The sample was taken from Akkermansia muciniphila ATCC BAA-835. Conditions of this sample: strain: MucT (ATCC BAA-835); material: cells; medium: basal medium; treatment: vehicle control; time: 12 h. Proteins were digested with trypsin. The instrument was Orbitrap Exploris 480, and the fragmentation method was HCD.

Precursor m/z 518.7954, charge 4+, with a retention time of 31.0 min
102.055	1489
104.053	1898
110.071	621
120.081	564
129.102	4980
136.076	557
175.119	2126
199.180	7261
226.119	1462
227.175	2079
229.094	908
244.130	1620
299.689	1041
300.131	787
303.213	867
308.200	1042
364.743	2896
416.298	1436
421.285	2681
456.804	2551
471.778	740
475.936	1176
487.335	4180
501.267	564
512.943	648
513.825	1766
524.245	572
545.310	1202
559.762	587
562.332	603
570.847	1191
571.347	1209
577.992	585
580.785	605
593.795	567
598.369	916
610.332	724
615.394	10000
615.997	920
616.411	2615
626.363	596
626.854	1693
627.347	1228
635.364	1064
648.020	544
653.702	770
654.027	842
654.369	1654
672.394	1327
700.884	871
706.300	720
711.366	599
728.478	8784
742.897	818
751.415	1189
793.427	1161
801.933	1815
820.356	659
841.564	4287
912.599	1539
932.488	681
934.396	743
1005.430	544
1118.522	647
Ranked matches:
* LLDKTTMENNALIQALKR - 99%
Precursor mass error: +3.1 ppm
Explained intensity: 75%
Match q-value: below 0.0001
Source protein: Tetratricopeptide TPR_2 repeat protein (Amuc_1943, B2UNP0)
Organism: Akkermansia muciniphila
Residues the ladder does not order: D3-K4
Explained peaks: 175.119 = y1+, 303.213 = y2+, 416.298 = y3+, 487.335 = y4+, 615.394 = y5+, 308.200 = y5++, 728.478 = y6+, 364.743 = y6++, 841.564 = y7+, 421.285 = y7++, 912.599 = y8+, 456.804 = y8++, 513.825 = y9++, 570.847 = y10++, 635.364 = y11++, 700.884 = y12++, 751.415 = y13++, 801.933 = y14++, 615.997 = y16+++, 653.702 = y17+++, 227.175 = b2+, 571.347 = b5+, 672.394 = b6+, 932.488 = b8+, 580.785 = b10++, 793.427 = b14++, 598.369 = y5-NH3+, 299.689 = y5-NH3++, 562.332 = y10-NH3++, 626.363 = y11-H2O++, 626.854 = y11-NH3++, 742.897 = y13-NH3++, 199.180 = a2+, 229.094 = internal NN, 244.130 = internal DK, 300.131 = internal NNA, 102.055 = immonium E, 104.053 = immonium M